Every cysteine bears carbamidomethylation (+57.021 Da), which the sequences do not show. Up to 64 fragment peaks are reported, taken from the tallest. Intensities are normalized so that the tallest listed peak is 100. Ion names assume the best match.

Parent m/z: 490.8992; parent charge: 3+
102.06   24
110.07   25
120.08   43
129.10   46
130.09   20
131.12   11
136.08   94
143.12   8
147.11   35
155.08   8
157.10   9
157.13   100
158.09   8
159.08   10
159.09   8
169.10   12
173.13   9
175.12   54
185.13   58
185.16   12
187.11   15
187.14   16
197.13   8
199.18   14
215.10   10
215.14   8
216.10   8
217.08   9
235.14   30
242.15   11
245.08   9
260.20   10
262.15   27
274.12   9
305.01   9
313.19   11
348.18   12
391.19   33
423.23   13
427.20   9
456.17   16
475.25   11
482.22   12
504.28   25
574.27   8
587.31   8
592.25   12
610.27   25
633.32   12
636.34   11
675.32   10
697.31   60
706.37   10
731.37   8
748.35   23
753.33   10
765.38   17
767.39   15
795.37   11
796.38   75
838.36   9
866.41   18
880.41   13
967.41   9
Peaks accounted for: 175.12: y1; 391.19: y3; 262.15: y2; 110.07: immonium H; 504.28: y4; 102.06: immonium E; 748.35: y6; 592.25: b6-H2O; 633.32: y5; 838.36: b8; 967.41: b9; 158.09: a2
Best match: GQEHSAIDELESR
Certainty: 0.99
Modifications: none
Chemical formula: C59H95N19O25
Calculated monoisotopic mass: 1469.6746 Da
Backbone bonds with an ion: 6 of 12
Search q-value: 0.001
Observed mass: 1469.676 Da
Order taken from the database: G1-I7

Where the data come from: The digesting enzyme was trypsin. These are HCD spectra acquired on Q Exactive HF-X.